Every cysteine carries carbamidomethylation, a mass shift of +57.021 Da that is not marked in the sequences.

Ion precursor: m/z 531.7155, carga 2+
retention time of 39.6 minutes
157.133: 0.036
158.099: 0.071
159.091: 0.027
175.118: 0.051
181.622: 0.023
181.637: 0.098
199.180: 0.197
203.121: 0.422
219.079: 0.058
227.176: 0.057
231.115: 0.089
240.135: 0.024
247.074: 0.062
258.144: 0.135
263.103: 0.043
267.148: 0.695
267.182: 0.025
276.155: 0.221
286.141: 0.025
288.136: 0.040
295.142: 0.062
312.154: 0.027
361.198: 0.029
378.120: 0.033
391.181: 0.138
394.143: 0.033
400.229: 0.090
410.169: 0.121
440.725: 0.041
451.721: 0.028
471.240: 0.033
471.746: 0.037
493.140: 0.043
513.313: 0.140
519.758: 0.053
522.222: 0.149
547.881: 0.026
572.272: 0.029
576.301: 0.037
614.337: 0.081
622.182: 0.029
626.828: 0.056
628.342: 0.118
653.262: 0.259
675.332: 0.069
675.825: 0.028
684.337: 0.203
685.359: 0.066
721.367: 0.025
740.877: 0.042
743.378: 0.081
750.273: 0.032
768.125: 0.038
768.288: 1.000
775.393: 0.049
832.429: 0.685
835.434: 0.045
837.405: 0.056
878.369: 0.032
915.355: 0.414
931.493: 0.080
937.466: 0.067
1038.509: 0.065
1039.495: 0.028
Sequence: FFDMMDEK [0.99]
Mods: none | Calculated monoisotopic mass: 1061.4198 Da | Precursor error: -3.2 ppm | Intensity explained: 48% | Bonds covered: 6 of 7 | Precursor neutral mass: 1061.416 Da | Residues the ladder does not order: E7-K8
Marked peaks:
219.08	internal DM-CO
247.07	internal DM
258.14	y2-H2O
263.10	internal FD
267.15	a2
276.16	y2
295.14	b2
391.18	y3
394.14	internal FDM
410.17	b3
493.14	internal DMMD
522.22	y4
653.26	y5
750.27	y6-H2O
768.29	y6
915.36	y7

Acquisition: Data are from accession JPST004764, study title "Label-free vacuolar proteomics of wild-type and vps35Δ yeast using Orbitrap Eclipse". The sample was taken from Saccharomyces cerevisiae. The sample: strain: BY4741; material: isolated vacuoles; genotype: vps35 deletion; time: stationary phase. enzyme=trypsin. Setup: Orbitrap Eclipse, HCD.